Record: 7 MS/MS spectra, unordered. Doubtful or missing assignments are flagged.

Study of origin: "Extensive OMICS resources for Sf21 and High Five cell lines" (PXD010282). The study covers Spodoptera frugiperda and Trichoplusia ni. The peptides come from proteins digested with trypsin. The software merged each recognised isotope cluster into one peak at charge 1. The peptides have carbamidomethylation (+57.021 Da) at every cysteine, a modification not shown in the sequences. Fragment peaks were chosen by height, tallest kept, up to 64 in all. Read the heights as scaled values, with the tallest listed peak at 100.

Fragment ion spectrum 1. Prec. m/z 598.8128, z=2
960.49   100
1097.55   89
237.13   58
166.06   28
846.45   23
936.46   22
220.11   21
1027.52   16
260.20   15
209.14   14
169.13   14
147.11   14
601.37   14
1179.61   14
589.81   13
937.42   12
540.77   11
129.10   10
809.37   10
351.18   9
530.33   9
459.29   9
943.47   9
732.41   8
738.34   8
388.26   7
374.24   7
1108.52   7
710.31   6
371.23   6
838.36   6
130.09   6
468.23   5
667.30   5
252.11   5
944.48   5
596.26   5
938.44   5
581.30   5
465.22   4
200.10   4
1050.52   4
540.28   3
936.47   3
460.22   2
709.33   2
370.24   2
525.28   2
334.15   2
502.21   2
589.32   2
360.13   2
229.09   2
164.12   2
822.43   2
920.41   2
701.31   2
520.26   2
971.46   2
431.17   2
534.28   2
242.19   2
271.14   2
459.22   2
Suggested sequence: VHNNMAAAQLK [0.99]
Peak labels:
y1-H2O 129.10
y1-NH3 130.09
y1 147.11
int. AQ 200.10
a2 209.14
int. NN 229.09
b2 237.13
y2-H2O 242.19
int. HN 252.11
y2 260.20
int. AAQ 271.14
b6^2 334.15
b3 351.18
int. NNM 360.13
y3-H2O 370.24
y3-NH3 371.23
y3 388.26
int. NNMA 431.17
y4 459.29
b4 465.22
y5 530.33
y10-NH3^2 540.77
prec-H2O^2 589.81
b5 596.26
y6 601.37
b6 667.30
y7 732.41
b7 738.34
b8 809.37
y8 846.45
b9-NH3 920.41
b9 937.42
y9-NH3 943.47
y9 960.49
b10 1050.52
y10 1097.55

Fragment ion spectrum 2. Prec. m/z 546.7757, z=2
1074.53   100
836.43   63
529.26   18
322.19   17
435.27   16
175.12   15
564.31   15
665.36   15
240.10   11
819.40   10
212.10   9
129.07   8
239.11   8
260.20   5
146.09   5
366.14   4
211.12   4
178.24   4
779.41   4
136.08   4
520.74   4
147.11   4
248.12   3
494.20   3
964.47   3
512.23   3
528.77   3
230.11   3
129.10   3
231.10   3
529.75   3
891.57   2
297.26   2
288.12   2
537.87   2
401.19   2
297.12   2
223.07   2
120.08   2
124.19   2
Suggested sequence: QQGNTEIFR [0.99]
Peak labels:
immonium F 120.08
y1 175.12
b2-H2O 239.11
b2-NH3 240.10
b3-NH3 297.12
y2 322.19
y3 435.27
y4 564.31
y5 665.36
y6 779.41
y7-NH3 819.40
y7 836.43
y8 964.47

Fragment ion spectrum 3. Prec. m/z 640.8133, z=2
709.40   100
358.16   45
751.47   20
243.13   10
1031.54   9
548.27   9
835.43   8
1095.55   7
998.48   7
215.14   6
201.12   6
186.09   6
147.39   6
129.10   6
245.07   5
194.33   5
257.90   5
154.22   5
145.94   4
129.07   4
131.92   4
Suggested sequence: GQPYAEIEVM(+15.99)K [0.90]
Peak labels:
y1-H2O 129.10
b2 186.09
y9^2 548.27
y7 835.43
y8 998.48
y9 1095.55

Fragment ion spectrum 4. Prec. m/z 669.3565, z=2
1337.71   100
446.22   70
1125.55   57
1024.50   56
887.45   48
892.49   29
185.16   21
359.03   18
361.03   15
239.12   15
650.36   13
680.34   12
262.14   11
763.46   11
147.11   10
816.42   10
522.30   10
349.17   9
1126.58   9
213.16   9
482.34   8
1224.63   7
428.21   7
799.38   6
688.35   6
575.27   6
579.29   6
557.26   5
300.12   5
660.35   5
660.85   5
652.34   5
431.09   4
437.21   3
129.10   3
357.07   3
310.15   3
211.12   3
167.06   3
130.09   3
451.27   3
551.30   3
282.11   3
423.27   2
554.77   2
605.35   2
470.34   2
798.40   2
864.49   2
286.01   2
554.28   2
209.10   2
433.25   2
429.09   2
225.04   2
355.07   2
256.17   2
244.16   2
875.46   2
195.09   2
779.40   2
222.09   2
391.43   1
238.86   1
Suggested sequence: LVTHAQLEPSDK [0.99]
Peak labels:
y1-H2O 129.10
y1-NH3 130.09
y1 147.11
a2 185.16
int. HA 209.10
int. TH-CO 211.12
b2 213.16
int. TH 239.12
y2 262.14
int. PSD-H2O 282.11
int. PSD 300.12
int. THA 310.15
y3 349.17
a4 423.27
y4-H2O 428.21
b4-H2O 433.25
y4 446.22
b4 451.27
b5 522.30
y10-H2O^2 554.28
y10-NH3^2 554.77
y5-H2O 557.26
y5 575.27
b6 650.36
prec-H2O^2 660.35
prec-NH3^2 660.85
y6 688.35
b7 763.46
y7-H2O 798.40
y7-NH3 799.38
y7 816.42
b8-NH3 875.46
y8 887.45
b8 892.49
y9 1024.50
y10 1125.55
y11 1224.63
prec 1337.71

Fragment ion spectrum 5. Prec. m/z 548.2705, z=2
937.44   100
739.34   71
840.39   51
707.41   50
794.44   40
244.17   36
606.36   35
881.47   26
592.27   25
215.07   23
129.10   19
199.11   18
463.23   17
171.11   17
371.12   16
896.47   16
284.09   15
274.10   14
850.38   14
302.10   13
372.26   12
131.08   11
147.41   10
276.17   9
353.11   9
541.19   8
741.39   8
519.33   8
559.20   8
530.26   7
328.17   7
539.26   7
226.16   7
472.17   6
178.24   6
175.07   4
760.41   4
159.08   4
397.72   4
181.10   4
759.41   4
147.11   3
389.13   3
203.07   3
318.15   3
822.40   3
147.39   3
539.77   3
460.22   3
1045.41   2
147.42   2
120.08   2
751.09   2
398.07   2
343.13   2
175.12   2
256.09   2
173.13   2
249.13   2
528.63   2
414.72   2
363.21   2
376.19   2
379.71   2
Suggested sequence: (+42.01)-GDSSTSFKPK [0.99]
Peak labels:
immonium F 120.08
y1-H2O 129.10
y1 147.11
b2 215.07
y2-H2O 226.16
y2 244.17
a3 274.10
b3-H2O 284.09
b3 302.10
int. SFK 363.21
b4-H2O 371.12
y3 372.26
b4 389.13
y7^2 397.72
b5-H2O 472.17
y4 519.33
prec-H2O^2 539.26
b6-H2O 559.20
y5 606.36
y6 707.41
y7 794.44
y8 881.47

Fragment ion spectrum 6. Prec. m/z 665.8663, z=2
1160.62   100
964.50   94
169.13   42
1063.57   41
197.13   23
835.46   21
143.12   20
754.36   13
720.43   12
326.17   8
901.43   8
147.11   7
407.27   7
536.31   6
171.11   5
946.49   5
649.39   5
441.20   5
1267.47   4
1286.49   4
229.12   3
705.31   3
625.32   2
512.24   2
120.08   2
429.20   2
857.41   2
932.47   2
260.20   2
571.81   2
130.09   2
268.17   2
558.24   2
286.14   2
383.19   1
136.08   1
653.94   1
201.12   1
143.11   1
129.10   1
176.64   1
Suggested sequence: GIPVEDALEFIK [0.99]
Peak labels:
immonium F 120.08
y1-H2O 129.10
y1-NH3 130.09
a2 143.12
y1 147.11
int. PV-CO 169.13
b2 171.11
int. PV 197.13
int. VE-CO 201.12
int. VE 229.12
y2 260.20
b3 268.17
int. PVE 326.17
y3 407.27
int. EDAL 429.20
int. PVED 441.20
int. PVEDA 512.24
y4 536.31
y10-H2O^2 571.81
int. PVEDAL 625.32
y5 649.39
y6 720.43
y7 835.46
y8-H2O 946.49
y8 964.50
y9 1063.57
y10 1160.62

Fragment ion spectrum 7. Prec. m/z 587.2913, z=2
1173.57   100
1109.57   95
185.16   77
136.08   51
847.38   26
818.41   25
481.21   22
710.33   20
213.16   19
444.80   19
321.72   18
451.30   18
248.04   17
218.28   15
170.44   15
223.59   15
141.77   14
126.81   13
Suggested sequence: VINHVMEM(+15.99)GK [0.50]; or VINHVM(+15.99)EMGK [0.35]
Peak labels for the first candidate:
a2 185.16
b2 213.16
y8^2 481.21
y6 710.33
y7 847.38
prec 1173.57